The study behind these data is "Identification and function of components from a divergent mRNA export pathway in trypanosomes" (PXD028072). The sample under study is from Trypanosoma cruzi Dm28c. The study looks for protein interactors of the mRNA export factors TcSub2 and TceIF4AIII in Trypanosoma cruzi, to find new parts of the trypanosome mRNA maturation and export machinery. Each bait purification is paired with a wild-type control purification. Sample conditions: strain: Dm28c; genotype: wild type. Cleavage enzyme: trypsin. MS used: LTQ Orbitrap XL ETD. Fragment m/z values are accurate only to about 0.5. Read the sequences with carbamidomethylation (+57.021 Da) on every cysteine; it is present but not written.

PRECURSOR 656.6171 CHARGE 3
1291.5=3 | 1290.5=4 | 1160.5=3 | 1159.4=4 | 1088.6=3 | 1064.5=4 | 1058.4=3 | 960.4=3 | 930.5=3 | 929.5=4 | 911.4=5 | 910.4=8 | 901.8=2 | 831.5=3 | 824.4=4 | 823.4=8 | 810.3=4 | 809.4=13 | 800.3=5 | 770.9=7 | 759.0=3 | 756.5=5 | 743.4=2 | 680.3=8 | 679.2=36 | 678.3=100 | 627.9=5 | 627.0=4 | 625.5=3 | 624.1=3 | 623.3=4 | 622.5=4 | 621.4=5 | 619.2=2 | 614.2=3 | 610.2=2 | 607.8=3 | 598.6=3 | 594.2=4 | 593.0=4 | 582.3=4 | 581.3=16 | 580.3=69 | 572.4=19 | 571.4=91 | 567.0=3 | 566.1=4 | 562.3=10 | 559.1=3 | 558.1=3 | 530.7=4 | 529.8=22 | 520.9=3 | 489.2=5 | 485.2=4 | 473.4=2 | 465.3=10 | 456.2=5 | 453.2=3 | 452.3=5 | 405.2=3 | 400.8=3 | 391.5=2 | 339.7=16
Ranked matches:
* [Formyl]-HRYPSMEETMPENYR, fair, 80%
Neutral mass: 1966.829 Da
Ion assignments:
y5++	339.7
y3	452.3
b7++	465.3
b3	485.2
b8++	529.8
b9-H2O++	571.4
b9++	580.3
y4	581.3
y5	678.3
y5 isotope	679.2
b6	800.3
y6	809.4
y6 isotope	810.3
y14++	901.8
y7	910.4
b7	929.5
b7 isotope	930.5
b8	1058.4
b9	1159.4
b9 isotope	1160.5
b10	1290.5
b10 isotope	1291.5